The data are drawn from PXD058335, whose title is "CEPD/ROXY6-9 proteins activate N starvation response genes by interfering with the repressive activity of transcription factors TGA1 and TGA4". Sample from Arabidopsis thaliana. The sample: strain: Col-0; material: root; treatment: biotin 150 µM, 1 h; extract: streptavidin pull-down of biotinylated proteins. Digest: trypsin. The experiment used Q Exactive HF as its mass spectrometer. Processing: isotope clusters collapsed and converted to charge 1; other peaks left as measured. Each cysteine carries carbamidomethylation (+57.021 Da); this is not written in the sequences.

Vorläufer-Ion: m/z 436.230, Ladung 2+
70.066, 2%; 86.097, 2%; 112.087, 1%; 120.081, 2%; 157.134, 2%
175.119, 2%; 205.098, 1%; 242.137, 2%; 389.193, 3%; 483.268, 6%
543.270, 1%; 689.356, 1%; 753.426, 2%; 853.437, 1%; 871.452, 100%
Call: unidentified